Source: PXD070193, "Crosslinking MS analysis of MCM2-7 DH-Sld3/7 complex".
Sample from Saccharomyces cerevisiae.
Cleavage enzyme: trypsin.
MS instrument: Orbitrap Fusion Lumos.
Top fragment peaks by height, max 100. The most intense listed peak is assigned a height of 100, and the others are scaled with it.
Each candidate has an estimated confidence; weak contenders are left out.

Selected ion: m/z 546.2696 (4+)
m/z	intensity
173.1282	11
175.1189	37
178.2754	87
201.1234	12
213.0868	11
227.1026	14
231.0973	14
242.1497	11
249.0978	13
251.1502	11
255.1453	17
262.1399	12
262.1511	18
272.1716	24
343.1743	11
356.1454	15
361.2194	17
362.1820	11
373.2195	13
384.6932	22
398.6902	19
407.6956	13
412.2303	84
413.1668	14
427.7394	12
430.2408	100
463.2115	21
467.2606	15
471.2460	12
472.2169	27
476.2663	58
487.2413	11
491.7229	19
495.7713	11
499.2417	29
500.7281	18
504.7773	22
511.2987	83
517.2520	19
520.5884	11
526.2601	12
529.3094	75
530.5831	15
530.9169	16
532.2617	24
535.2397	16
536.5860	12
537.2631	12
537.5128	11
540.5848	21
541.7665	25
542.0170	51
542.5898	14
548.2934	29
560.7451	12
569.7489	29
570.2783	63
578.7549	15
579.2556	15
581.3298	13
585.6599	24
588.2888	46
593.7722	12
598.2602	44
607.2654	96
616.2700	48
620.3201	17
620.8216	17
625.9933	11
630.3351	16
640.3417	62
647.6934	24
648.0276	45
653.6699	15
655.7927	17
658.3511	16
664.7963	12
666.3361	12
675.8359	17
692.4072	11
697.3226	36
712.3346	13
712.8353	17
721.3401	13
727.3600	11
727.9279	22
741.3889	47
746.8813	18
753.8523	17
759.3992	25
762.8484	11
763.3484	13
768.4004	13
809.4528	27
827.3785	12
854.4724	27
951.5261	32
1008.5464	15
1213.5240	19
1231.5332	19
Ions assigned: 175.1189 is y1, 213.0868 is T[-18.0106]E internal, 227.1026 is PE internal, 249.0978 is b2-H2O, 251.1502 is HL internal, 255.1453 is y2-NH3, 272.1716 is y2, 343.1743 is b6++, 356.1454 is PEE internal, 362.1820 is b3-H2O, 373.2195 is y3, 398.6902 is b7-H2O++, 407.6956 is b7++, 412.2303 is y4-H2O, 413.1668 is PEEG internal, 427.7394 is y8++, 430.2408 is y4, 463.2115 is b8-H2O++, 467.2606 is y9-H2O++, 472.2169 is b8++, 476.2663 is y9++, 491.7229 is b9-H2O++, 495.7713 is y10-H2O++, 499.2417 is b4-H2O, 500.7281 is b9++, 504.7773 is y10++, 511.2987 is y5-H2O, 517.2520 is b4, 529.3094 is y5, 535.2397 is b10-H2O++, 541.7665 is precursor-H2O++++, 542.0170 is precursor-NH3++++, 548.2934 is y11++, 570.2783 is b5-H2O, 578.7549 is b11-H2O++, 579.2556 is b11-H2O++ isotope, 588.2888 is b5, 607.2654 is b12-H2O++, 616.2700 is b12++, 620.3201 is y13++, 620.8216 is y13++ isotope, 640.3417 is y6-H2O, 655.7927 is b13-H2O++, 658.3511 is y6, 664.7963 is b13++, 675.8359 is y14-H2O++, 712.3346 is b14-H2O++, 712.8353 is b14-H2O++ isotope, 721.3401 is b14++, 741.3889 is y7, 753.8523 is b15-H2O++, 827.3785 is b16++, 854.4724 is y8, 951.5261 is y9, 1008.5464 is y10, 1213.5240 is b12-H2O, 1231.5332 is b12
First choice: EHLHAPEEGSSGPLT[-18.0106]EVGTPR
P(correct): 80%
Alternative assignments: EHLHAPEEGSSGPLTE[-18.0106]VGTPR - 5%
These differ only in where the modification sits.
From protein: DNA replication licensing factor MCM3 (MCM3, P24279)
Species: Saccharomyces cerevisiae
Measured neutral mass: 2181.049 Da